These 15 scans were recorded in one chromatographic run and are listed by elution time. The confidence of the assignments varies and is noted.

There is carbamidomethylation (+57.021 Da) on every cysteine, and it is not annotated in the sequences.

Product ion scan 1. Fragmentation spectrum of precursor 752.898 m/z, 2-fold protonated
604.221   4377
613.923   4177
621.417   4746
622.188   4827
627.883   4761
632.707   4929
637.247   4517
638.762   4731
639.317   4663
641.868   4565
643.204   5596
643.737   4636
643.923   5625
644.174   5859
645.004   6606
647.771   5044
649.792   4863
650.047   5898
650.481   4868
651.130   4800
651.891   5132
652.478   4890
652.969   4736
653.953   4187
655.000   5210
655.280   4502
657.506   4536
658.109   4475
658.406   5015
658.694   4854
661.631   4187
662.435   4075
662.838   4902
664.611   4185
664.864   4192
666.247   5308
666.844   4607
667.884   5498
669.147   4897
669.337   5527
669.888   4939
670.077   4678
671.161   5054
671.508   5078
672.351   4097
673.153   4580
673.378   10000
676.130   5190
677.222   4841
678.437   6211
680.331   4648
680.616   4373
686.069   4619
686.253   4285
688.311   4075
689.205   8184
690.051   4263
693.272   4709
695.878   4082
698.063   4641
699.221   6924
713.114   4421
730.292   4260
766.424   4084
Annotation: y6 at 669.337, b6 at 673.378
Sequence: AAHHKKYGSNVHR (0.40)
Observed mass: 1503.781 Da

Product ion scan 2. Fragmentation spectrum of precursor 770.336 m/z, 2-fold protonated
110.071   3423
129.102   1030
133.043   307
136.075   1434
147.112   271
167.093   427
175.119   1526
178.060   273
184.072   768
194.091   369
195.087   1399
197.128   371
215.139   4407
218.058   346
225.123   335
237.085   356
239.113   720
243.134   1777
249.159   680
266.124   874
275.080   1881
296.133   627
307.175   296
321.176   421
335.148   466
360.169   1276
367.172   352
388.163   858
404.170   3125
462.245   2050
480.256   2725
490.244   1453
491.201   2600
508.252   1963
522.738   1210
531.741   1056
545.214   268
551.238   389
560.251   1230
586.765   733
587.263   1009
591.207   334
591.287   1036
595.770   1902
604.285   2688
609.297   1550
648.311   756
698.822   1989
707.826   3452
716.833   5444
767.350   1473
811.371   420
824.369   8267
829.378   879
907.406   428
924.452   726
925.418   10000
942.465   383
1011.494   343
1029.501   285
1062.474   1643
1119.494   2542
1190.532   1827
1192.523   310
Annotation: nothing assigned
Sequence: no peptide assigned
Observed mass: 1538.657 Da

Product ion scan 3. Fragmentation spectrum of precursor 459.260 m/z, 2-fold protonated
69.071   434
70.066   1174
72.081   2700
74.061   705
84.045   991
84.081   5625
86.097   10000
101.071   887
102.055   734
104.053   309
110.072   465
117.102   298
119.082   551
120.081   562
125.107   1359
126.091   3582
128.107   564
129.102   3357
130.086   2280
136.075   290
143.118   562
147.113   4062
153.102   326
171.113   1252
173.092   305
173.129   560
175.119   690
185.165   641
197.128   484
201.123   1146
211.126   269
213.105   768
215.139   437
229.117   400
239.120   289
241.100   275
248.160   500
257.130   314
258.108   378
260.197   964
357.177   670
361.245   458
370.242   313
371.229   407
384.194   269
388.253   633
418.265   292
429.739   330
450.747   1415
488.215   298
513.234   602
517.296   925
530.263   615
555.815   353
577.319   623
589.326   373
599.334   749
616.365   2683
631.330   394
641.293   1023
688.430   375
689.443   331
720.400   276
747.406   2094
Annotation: nothing assigned
Sequence: none found
Observed mass: 916.505 Da

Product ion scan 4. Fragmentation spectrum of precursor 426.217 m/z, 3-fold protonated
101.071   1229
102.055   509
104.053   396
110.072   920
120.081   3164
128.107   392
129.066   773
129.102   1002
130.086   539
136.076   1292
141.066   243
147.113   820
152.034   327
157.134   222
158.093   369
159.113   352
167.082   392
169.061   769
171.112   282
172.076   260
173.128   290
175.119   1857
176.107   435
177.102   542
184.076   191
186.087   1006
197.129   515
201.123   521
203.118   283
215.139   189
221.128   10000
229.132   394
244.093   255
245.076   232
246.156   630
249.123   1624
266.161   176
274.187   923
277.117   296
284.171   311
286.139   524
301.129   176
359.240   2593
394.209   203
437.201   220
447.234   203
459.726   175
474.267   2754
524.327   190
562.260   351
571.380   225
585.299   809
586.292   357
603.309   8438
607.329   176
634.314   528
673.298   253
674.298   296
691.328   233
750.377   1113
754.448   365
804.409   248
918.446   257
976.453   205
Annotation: nothing assigned
Sequence: no reliable match
Observed mass: 1275.629 Da

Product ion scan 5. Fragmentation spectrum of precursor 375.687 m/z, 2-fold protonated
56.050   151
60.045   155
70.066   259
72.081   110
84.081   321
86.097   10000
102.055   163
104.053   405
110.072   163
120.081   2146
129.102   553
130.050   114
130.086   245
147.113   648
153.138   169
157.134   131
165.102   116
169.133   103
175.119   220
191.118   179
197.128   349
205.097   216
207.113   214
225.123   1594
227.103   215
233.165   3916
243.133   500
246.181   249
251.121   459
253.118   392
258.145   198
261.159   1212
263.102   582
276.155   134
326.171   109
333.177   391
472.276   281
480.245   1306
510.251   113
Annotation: nothing assigned
Sequence: no reliable match
Observed mass: 749.359 Da

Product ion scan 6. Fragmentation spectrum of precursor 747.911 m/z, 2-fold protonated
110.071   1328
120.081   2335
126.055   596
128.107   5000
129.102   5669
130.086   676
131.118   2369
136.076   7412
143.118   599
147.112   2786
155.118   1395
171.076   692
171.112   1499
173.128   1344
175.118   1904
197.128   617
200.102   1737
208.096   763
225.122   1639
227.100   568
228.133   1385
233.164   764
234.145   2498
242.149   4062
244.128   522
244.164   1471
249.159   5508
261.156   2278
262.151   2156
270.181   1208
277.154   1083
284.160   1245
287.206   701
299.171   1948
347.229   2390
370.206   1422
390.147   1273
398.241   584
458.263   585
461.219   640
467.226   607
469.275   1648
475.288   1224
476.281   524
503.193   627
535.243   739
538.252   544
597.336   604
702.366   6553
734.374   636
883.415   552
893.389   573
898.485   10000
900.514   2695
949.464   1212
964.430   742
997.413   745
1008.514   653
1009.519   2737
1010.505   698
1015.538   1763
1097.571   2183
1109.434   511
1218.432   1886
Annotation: y1 at 147.112, y3 at 347.229, y6 at 702.366, y8 at 898.485, y10 at 1097.571, b3 at 270.181, b4 at 398.241, b5 at 469.275, b6 at 597.336, y1-NH3 at 130.086, y4-H2O at 458.263, y9-NH3 at 1009.519, a2 at 129.102, internal GLQ at 299.171, internal GLQA at 370.206
Sequence: VGLQAQPVPEETVK (0.90)
Chemical formula: C66H111N17O22
Calculated mass: 1493.8090 Da
Observed mass: 1493.807 Da

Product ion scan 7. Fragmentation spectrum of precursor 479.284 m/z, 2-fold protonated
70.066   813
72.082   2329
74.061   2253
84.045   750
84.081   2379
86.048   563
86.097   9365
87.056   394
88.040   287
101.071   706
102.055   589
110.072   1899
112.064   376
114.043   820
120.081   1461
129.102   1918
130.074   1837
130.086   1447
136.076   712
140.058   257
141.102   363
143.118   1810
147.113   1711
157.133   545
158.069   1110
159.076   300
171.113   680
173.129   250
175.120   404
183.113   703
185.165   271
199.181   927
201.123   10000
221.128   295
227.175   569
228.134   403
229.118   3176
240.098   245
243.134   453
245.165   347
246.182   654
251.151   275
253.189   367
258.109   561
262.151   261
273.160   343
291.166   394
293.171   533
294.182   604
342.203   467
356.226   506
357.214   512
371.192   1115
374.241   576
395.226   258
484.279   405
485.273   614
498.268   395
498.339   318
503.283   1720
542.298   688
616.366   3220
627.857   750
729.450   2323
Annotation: y1 at 147.113, y2 at 246.182, y3 at 374.241, y4 at 503.283, y5 at 616.366, y6 at 729.450, b2 at 229.118, b3 at 342.203, y1-H2O at 129.102, y1-NH3 at 130.086, y3-NH3 at 357.214, y4-H2O at 485.273, y6-H2O++ at 356.226, a1 at 88.040, a2 at 201.123, internal LL-CO at 199.181, internal LL at 227.175, internal QV at 228.134, internal EQ-H2O at 240.098, internal LE at 243.134, internal EQ at 258.109, internal LEQ at 371.192, internal LLEQ at 484.279, imm(V) at 72.082, imm(E-H2O) at 84.045, imm(K-NH3) at 84.081, imm(L/I) at 86.097, imm(Q) at 101.071, imm(E) at 102.055
Sequence: DLLLEQVK (0.95)
Chemical formula: C43H76N10O14
Calculated mass: 956.5542 Da
Observed mass: 956.553 Da

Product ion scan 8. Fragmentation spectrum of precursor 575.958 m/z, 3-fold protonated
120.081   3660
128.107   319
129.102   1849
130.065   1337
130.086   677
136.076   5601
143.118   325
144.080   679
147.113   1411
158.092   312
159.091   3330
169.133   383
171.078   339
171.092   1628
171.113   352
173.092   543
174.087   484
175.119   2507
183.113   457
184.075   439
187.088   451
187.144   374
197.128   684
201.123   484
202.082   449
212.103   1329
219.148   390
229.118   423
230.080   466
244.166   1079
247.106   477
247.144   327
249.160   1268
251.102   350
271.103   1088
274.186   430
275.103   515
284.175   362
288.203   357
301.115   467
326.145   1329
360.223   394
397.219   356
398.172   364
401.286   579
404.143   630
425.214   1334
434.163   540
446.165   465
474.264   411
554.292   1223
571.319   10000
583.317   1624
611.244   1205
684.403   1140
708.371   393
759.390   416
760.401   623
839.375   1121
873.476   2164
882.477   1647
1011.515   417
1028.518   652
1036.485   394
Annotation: nothing assigned
Sequence: no reliable match
Observed mass: 1724.852 Da

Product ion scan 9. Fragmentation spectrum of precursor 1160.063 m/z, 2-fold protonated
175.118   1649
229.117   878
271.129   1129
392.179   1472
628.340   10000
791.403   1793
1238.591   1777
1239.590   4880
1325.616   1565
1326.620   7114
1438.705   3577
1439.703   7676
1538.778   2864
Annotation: nothing assigned
Sequence: unassigned
Observed mass: 2318.111 Da

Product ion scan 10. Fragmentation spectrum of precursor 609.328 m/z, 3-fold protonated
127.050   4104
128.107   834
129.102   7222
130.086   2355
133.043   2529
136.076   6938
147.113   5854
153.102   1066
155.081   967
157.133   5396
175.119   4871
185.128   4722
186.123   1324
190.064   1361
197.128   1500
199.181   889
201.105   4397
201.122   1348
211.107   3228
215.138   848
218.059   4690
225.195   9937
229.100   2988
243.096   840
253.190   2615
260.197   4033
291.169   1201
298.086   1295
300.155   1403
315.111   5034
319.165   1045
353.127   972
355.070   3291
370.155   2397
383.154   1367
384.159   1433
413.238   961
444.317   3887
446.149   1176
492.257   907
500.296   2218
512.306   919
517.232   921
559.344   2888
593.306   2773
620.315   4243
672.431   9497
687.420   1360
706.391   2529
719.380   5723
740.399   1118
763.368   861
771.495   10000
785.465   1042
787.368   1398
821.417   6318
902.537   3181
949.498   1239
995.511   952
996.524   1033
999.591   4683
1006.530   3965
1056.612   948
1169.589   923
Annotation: nothing assigned
Sequence: unassigned
Observed mass: 1824.962 Da

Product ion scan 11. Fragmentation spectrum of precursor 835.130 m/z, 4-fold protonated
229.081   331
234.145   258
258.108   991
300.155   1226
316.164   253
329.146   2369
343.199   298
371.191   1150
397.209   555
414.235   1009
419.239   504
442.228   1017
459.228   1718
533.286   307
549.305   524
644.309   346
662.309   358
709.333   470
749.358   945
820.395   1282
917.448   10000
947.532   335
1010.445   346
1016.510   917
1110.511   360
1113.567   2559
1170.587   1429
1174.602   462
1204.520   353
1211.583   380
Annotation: nothing assigned
Sequence: none found
Observed mass: 3336.491 Da

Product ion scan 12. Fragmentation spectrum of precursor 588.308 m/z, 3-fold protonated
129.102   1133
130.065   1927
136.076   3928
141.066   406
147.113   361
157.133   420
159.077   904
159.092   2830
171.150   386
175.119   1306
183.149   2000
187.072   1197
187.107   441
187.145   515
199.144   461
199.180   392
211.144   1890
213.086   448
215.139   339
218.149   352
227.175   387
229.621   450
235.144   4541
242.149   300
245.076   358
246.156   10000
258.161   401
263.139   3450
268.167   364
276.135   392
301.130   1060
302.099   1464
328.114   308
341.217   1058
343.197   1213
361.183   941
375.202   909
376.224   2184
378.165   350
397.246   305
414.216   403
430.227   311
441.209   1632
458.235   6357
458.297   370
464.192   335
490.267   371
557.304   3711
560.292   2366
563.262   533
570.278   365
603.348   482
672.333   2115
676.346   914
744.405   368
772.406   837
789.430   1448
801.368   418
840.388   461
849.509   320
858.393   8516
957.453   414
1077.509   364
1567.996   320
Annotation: nothing assigned
Sequence: not identified
Observed mass: 1761.902 Da

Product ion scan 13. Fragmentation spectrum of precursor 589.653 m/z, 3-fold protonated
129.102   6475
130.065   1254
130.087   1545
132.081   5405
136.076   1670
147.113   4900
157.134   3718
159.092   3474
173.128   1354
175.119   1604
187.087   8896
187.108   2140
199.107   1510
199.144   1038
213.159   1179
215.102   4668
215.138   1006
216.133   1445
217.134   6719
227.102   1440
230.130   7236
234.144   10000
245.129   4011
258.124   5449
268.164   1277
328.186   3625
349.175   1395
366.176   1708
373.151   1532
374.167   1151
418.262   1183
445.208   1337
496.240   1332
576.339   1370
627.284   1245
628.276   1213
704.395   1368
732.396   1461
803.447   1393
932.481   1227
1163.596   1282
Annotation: y1 at 147.113, y2 at 234.144, y4 at 418.262, y6 at 576.339, y7 at 704.395, b2 at 258.124, b3 at 373.151, y1-H2O at 129.102, y1-NH3 at 130.087, y2-H2O at 216.133, a2 at 230.130, internal DVL at 328.186, internal LDH at 366.176, imm(W) at 159.092
Sequence: AWDVLLDHIQSAALSK (0.90)
Chemical formula: C80H127N21O24
Calculated mass: 1765.9363 Da
Observed mass: 1765.937 Da

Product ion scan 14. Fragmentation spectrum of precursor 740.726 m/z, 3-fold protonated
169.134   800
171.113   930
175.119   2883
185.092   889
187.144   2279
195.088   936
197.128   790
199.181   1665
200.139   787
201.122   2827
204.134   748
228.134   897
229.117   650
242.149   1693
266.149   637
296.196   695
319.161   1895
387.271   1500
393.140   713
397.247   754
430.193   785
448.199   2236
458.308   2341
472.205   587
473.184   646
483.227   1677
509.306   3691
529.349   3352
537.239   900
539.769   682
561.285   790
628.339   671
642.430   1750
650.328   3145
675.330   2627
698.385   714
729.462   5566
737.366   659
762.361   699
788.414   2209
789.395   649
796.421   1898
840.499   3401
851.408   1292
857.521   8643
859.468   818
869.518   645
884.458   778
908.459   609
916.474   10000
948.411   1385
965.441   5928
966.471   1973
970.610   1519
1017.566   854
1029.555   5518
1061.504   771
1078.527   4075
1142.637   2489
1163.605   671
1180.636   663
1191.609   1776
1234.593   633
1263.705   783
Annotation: nothing assigned
Sequence: unassigned
Observed mass: 2219.156 Da

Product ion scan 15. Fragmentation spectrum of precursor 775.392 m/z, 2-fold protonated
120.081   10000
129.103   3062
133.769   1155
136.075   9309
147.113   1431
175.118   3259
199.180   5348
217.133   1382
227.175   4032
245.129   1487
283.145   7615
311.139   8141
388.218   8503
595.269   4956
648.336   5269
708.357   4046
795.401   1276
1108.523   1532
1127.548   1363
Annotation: y1 at 147.113, y4 at 388.218, y6 at 648.336, y7 at 795.401, b2 at 311.139, y1-H2O at 129.103, a2 at 283.145, internal LL-CO at 199.180, internal FP-CO at 217.133, internal LL at 227.175, internal FP at 245.129, imm(F) at 120.081, imm(Y) at 136.075
Sequence: FYLLSMFPYPSGK (0.90)
Chemical formula: C77H108N14O18S
Calculated mass: 1548.7687 Da
Observed mass: 1548.769 Da

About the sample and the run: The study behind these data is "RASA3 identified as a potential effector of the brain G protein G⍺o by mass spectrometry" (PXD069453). Origin (species): Mus musculus. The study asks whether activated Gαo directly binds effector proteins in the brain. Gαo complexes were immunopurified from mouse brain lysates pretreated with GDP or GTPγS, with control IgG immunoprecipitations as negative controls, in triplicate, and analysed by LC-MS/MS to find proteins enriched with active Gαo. Recorded for this sample: material: whole brain lysate immunoprecipitate; treatment: anti-Gαo IP, GDP; dose: 100 µM nucleotide; extract: gel plug in-gel tryptic digest. The protease used was trypsin. The instrument in this experiment was Q Exactive Plus.